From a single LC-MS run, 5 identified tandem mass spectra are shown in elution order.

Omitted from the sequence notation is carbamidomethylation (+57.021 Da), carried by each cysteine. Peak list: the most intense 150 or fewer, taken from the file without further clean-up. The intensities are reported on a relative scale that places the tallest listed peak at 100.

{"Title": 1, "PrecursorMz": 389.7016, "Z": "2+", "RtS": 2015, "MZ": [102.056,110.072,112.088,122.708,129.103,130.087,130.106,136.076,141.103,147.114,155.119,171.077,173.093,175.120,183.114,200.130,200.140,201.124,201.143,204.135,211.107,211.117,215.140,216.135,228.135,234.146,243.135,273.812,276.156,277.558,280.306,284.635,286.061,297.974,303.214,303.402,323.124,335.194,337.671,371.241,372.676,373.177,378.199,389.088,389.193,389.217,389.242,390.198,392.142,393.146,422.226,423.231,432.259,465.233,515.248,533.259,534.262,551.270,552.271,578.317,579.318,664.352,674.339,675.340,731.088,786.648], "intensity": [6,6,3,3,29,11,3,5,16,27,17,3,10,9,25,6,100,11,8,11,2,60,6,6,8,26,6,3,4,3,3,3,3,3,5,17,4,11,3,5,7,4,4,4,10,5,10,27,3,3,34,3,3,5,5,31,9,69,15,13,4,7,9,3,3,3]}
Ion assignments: [(200.140, "a2+"), (551.270, "y5+"), (422.226, "y4+"), (533.259, "y5-H2O+"), (129.103, "y1-H2O+"), (147.114, "y1+"), (234.146, "y2+"), (552.271, "y5+ isotope"), (130.087, "y1-NH3+"), (335.194, "y3+"), (534.262, "y5-H2O+ isotope"), (228.135, "b2+"), (201.143, "a2+ isotope"), (664.352, "y6+"), (102.056, "imm. E"), (216.135, "y2-H2O+"), (215.140, "int IE-CO"), (243.135, "int IE"), (130.106, "y1-H2O+ isotope"), (423.231, "y4+ isotope"), (211.107, "b2-NH3+")]
Proposed sequence: NIESTSK (99%)

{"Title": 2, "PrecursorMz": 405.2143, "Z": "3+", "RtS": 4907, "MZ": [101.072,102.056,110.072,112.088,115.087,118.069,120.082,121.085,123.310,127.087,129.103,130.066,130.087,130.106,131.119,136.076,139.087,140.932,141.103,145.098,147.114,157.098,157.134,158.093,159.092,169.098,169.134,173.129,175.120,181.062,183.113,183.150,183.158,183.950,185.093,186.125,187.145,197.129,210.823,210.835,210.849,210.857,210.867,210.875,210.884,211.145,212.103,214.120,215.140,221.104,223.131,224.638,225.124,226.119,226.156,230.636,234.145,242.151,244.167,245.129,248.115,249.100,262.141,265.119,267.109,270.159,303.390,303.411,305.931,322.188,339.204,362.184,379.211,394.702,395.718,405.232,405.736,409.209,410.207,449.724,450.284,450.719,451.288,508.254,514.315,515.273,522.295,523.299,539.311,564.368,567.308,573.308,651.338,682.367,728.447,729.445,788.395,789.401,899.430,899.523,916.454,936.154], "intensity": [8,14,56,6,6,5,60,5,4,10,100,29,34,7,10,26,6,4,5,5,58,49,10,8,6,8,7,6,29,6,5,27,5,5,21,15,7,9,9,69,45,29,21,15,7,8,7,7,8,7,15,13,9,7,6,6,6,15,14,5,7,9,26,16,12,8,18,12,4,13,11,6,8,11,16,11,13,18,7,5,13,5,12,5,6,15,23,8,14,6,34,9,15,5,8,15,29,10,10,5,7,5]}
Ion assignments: [(129.103, "y1-H2O+"), (120.082, "imm. F"), (147.114, "y1+"), (110.072, "imm. H"), (157.098, "a2+"), (130.087, "y1-NH3+"), (788.395, "y6+"), (262.141, "y2+"), (522.295, "y4+"), (185.093, "b2+"), (409.209, "y3+"), (515.273, "y8++"), (651.338, "y5+"), (102.056, "imm. E"), (394.702, "y6++"), (339.204, "int PLQ"), (899.430, "y7-NH3+"), (789.401, "y6+ isotope"), (379.211, "int LQH"), (101.072, "imm. Q"), (523.299, "y4+ isotope"), (916.454, "y7+"), (130.106, "y1-H2O+ isotope"), (449.724, "y7-H2O++"), (508.254, "int LQHE"), (121.085, "imm. F isotope")]
Proposed sequence: SPLQHELFDK (99%)

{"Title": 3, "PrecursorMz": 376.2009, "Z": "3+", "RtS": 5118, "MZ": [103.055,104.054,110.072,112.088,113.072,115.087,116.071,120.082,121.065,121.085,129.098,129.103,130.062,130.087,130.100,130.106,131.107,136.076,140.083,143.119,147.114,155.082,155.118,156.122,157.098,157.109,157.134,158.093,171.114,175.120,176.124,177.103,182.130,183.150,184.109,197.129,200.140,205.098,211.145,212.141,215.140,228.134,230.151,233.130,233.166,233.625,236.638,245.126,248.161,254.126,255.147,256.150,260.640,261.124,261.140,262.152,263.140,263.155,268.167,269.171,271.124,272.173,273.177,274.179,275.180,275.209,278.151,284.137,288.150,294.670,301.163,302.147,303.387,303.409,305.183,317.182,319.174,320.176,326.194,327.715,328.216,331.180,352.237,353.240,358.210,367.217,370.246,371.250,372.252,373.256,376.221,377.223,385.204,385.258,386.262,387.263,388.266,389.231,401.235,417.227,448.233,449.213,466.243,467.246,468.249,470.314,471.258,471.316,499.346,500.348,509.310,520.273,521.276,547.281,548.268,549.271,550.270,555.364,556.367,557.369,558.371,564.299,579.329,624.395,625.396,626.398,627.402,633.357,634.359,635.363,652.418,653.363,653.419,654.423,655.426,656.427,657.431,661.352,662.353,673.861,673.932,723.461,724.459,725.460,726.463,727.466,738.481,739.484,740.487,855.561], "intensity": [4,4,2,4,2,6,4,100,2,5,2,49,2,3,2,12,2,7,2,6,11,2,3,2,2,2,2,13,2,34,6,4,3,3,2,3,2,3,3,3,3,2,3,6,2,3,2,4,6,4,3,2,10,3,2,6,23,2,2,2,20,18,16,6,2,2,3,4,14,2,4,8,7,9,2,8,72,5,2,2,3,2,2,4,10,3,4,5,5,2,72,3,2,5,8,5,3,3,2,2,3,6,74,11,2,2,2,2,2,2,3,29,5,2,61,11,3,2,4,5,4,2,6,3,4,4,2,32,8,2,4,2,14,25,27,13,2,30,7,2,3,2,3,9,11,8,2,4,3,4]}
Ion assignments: [(120.082, "imm. F"), (466.243, "y4+"), (319.174, "y3+"), (548.268, "b4+"), (175.120, "y1+"), (633.357, "a5+"), (661.352, "b5+"), (520.273, "a4+"), (271.124, "b2-NH3+"), (288.150, "b2+"), (158.093, "y1-NH3+"), (467.246, "y4+ isotope"), (549.271, "b4+ isotope"), (302.147, "y3-NH3+"), (634.359, "a5+ isotope"), (136.076, "imm. Y"), (662.353, "b5+ isotope"), (233.130, "int PY-CO"), (262.152, "y2+"), (449.213, "y4-NH3+"), (176.124, "y1+ isotope"), (579.329, "y5+"), (521.276, "int PYLF"), (320.176, "y3+ isotope"), (121.085, "imm. F isotope"), (301.163, "y3-H2O+"), (112.088, "imm. R-NH3"), (177.103, "int FG-CO"), (245.126, "y2-NH3+"), (104.054, "imm. M"), (261.124, "int PY"), (205.098, "int FG"), (448.233, "y4-H2O+"), (233.625, "y4++"), (550.270, "b4+ 2nd isotope"), (635.363, "a5+ 2nd isotope"), (263.155, "y2+ isotope"), (157.109, "y1-H2O+"), (468.249, "y4+ 2nd isotope"), (385.204, "b3+"), (331.180, "b5++"), (417.227, "int RPY")]
Proposed sequence: MRPYLFGSR (99%)

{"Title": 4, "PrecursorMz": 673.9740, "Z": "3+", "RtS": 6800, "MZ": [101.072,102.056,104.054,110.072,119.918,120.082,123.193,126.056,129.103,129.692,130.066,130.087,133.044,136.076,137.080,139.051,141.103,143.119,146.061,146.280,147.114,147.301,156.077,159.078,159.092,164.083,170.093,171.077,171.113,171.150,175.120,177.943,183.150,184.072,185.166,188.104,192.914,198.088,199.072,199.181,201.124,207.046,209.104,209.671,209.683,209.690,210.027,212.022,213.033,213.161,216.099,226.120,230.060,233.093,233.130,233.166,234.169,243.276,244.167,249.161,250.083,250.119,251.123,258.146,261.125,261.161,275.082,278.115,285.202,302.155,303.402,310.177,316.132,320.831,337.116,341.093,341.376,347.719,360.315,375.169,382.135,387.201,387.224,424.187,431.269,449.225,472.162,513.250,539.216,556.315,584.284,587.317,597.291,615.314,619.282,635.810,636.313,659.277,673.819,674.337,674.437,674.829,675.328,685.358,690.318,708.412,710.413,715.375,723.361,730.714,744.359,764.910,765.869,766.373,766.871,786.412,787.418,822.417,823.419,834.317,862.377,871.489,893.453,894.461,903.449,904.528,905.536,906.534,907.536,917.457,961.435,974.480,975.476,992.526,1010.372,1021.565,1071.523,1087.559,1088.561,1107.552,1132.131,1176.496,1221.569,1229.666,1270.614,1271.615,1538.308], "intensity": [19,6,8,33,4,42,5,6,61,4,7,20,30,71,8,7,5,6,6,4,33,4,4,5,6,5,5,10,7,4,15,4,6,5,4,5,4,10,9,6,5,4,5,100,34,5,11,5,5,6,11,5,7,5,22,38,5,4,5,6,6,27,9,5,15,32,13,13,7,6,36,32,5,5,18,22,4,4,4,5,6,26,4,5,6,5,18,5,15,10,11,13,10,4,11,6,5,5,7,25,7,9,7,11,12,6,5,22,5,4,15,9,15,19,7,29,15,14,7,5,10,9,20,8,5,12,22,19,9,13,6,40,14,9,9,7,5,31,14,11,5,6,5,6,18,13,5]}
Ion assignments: [(136.076, "imm. Y"), (129.103, "y1-H2O+"), (120.082, "imm. F"), (110.072, "imm. H"), (147.114, "y1+"), (310.177, "y2+"), (133.044, "imm. C(cam)"), (130.087, "y1-NH3+"), (893.453, "y7+"), (101.072, "a1+"), (766.373, "y12++ isotope"), (1270.614, "y10+"), (472.162, "b4-H2O+"), (765.869, "y12++"), (539.216, "int PYYD"), (822.417, "y6+"), (1271.615, "y10+ isotope"), (216.099, "b2+"), (1107.552, "y9+"), (685.358, "y5+"), (198.088, "b2-H2O+"), (556.315, "y4+"), (992.526, "y8+"), (199.072, "b2-NH3+"), (1010.372, "b8-H2O+"), (137.080, "imm. Y isotope"), (894.461, "y7+ isotope"), (766.871, "y12++ 2nd isotope"), (823.419, "y6+ isotope"), (635.810, "y10++"), (102.056, "imm. E"), (636.313, "y10++ isotope"), (375.169, "int NPY"), (513.250, "int HEFV"), (424.187, "int PYY"), (659.277, "b11-H2O++"), (188.104, "a2+")]
Proposed sequence: QSCNPYYDVAHEFVYK (99%)

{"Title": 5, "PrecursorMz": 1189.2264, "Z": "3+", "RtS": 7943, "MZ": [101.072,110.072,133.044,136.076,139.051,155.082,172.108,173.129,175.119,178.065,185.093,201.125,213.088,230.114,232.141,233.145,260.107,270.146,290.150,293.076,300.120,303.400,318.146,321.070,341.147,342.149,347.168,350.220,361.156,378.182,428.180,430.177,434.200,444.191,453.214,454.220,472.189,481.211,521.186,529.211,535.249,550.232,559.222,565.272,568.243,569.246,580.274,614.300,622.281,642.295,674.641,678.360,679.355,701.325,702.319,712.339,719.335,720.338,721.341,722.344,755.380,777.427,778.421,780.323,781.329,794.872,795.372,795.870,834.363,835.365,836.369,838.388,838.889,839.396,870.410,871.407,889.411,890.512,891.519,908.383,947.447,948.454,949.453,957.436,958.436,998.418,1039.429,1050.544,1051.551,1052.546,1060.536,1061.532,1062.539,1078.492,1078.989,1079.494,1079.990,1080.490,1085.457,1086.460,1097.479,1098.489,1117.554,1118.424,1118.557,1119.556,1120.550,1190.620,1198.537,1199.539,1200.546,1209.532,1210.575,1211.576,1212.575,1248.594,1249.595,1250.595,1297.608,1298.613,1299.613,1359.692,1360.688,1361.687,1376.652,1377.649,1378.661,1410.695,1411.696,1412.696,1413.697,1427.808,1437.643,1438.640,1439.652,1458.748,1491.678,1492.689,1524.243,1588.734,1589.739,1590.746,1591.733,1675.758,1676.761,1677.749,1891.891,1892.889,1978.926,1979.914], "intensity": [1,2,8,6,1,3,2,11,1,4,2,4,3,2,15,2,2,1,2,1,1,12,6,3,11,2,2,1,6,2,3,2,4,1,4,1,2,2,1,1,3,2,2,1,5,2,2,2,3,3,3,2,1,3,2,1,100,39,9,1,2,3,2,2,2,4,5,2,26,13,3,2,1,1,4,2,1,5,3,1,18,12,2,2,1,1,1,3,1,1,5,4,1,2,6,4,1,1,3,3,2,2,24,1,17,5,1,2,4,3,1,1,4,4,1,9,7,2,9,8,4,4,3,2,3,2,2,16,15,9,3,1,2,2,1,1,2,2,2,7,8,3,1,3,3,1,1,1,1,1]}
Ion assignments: [(719.335, "y7+"), (720.338, "y7+ isotope"), (834.363, "y8+"), (1117.554, "y11+"), (947.447, "y9+"), (1118.557, "y11+ isotope"), (1410.695, "b13+"), (1411.696, "b13+ isotope"), (232.141, "y2+"), (835.365, "y8+ isotope"), (948.454, "y9+ isotope"), (173.129, "a2+"), (341.147, "int PDQ"), (721.341, "y7+ 2nd isotope"), (1297.608, "b12+"), (1248.594, "y12+"), (1412.696, "b13+ 2nd isotope"), (1589.739, "y15+ isotope"), (1298.613, "b12+ isotope"), (133.044, "imm. C(cam)"), (1588.734, "y15+"), (1249.595, "y12+ isotope"), (361.156, "b3+"), (318.146, "int PGY"), (1078.989, "y20++ isotope"), (136.076, "imm. Y"), (1060.536, "y10+"), (568.243, "int PGYYS"), (795.372, "y15++ isotope"), (1119.556, "y11+ 2nd isotope"), (201.125, "b2+"), (1299.613, "b12+ 2nd isotope"), (1198.537, "b11+"), (1061.532, "y10+ isotope"), (434.200, "y4+"), (1079.494, "y20++ 2nd isotope"), (794.872, "y15++"), (428.180, "int SPDQ"), (321.070, "int CC"), (1085.457, "b10+"), (535.249, "y5+"), (642.295, "int PDQMGL"), (1590.746, "y15+ 2nd isotope"), (1199.539, "b11+ isotope"), (213.088, "int PD"), (1413.697, "b13+ 3rd isotope"), (155.082, "int PG"), (836.369, "y8+ 2nd isotope"), (1676.761, "y16+ isotope"), (701.325, "y7-H2O+"), (1376.652, "y13+"), (1086.460, "b10+ isotope"), (1675.758, "y16+"), (622.281, "y6+"), (342.149, "int PDQ isotope"), (949.453, "y9+ 2nd isotope"), (1078.492, "y20++"), (481.211, "int PGYY"), (1250.595, "y12+ 2nd isotope"), (233.145, "y2+ isotope"), (347.168, "y3+"), (1377.649, "y13+ isotope"), (569.246, "int PGYYS isotope"), (1378.661, "y13+ 2nd isotope"), (110.072, "imm. H"), (260.107, "int QM"), (472.189, "int PDQM"), (795.870, "y15++ 2nd isotope"), (1491.678, "y14+"), (185.093, "int PS"), (838.388, "y16++"), (1492.689, "y14+ isotope"), (300.120, "int SPD"), (175.119, "y1+"), (1200.546, "b11+ 2nd isotope"), (350.220, "int VHI"), (521.186, "b4+"), (1062.539, "y10+ 2nd isotope"), (529.211, "int PDQMG"), (1079.990, "y20++ 3rd isotope"), (565.272, "int PSSGVH"), (839.396, "y16++ 2nd isotope"), (1120.550, "y11+ 3rd isotope"), (838.889, "y16++ isotope"), (722.344, "y7+ 3rd isotope"), (101.072, "imm. Q"), (293.076, "int CC-CO")]
Proposed sequence: SICCPSSGVHIVLPGYYSPDQMGLLDPSTSDGR (99%)

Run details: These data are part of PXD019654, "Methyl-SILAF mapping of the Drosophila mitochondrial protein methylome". Derived from Drosophila melanogaster. The proteins underwent trypsin digestion. Fragmented by HCD.